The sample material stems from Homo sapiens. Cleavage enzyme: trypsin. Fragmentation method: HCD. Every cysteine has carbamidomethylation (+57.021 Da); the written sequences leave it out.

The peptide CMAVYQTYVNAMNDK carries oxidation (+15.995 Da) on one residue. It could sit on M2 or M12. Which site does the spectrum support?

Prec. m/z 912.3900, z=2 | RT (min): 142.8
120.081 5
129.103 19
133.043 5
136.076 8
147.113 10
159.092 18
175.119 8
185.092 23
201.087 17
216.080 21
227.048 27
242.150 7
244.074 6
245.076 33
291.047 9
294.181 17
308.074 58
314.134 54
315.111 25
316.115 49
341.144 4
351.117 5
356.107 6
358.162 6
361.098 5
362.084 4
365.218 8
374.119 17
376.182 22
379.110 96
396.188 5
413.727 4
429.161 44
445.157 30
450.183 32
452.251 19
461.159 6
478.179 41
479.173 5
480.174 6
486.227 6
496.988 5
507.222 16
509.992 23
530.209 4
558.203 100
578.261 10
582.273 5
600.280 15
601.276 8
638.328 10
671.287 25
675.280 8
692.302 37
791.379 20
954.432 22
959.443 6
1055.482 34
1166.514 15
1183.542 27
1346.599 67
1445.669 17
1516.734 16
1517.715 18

M2 is the modified position, so the peptide reads CM[Oxidation]AVYQTYVNAMNDK. b2 at 308.074, b3 at 379.110 and y11 at 1346.599 can be explained by M2 but not by M12.

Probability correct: 99%
Annotation:
mz,ion
379.110,b3
1346.599,y11
308.074,b2
478.179,b4
692.302,y6
1055.482,y9
450.183,a4
1183.542,y10
315.111,b3-CH4SO
376.182,y3
954.432,y8
791.379,y7
129.103,y1-H2O
1445.669,y12
507.222,y4
1166.514,y10-NH3
147.113,y1
578.261,y5
136.076,Y immonium
675.280,y6-NH3
244.074,b2-CH4SO
396.188,y7++
361.098,b3-H2O
351.117,a3
133.043,a1